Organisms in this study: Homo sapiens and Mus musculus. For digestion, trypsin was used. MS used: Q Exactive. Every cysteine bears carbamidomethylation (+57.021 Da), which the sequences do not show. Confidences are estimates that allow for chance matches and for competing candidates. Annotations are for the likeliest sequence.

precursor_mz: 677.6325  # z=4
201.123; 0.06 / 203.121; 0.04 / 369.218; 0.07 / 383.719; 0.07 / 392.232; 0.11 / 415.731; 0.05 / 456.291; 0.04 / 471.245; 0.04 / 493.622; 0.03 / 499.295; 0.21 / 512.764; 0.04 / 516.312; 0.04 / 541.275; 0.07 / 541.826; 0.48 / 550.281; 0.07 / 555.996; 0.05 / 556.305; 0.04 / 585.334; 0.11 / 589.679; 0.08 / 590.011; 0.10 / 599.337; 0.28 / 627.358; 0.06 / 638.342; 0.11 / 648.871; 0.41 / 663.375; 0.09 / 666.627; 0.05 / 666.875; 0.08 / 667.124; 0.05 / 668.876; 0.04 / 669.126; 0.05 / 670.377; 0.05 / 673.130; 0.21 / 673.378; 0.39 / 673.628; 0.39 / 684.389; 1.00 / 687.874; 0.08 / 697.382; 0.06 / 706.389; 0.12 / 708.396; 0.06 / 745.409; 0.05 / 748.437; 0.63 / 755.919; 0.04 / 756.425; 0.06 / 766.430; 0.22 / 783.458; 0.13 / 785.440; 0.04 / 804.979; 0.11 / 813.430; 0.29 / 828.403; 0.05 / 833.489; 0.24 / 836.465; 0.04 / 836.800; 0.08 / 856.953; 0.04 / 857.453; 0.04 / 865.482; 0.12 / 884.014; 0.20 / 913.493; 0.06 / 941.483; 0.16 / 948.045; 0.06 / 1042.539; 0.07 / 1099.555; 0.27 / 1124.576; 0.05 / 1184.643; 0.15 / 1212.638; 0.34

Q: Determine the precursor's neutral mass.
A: First m/z − 1.00728, then × 4: 2706.501 Da.

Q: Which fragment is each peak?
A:
783.46	y7
392.23	y7^2
541.83	y10^2
599.34	y11^2
648.87	y12^2
684.39	y13^2
748.44	y14^2
499.30	y14^3
804.98	y15^2
833.49	y16^2
556.00	y16^3
884.01	y17^2
589.68	y17^3
948.05	y18^2
708.40	y20^3
836.47	y23^3
865.48	y24^3
201.12	b2
456.29	b4
585.33	b5
813.43	b7
941.48	b8
471.25	b8^2
1042.54	b9
1099.56	b10
550.28	b10^2
1212.64	b11
706.39	b13^2
755.92	b14^2
856.95	b16^2
913.49	b17^2
766.43	y7-NH3
383.72	y7-NH3^2
512.76	b9-H2O^2
541.28	b10-H2O^2
697.38	b13-H2O^2
1184.64	a11
673.13	precursor-H2O^4
673.38	precursor-NH3^4
590.01	y17^3+i
673.63	precursor-NH3^4+i
756.43	b14^2+i
836.80	y23^3+i
857.45	b16^2+i

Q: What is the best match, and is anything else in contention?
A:
#1 ISVREPMQTGIKAVDSLVPIGRGQR 0.99

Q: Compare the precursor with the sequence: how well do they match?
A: Since the calculated m/z is 677.6314, the error works out to +1.7 ppm.

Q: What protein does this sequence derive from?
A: ATP synthase F(1) complex subunit alpha, mitochondrial (ATP5F1A, P25705, Homo sapiens), residues 183 to 207 (not unique: other genes encoding it, 1).

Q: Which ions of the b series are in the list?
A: b2, b4, b5, b7, b8, b9, b10, b11, b13, b14, b16 and b17.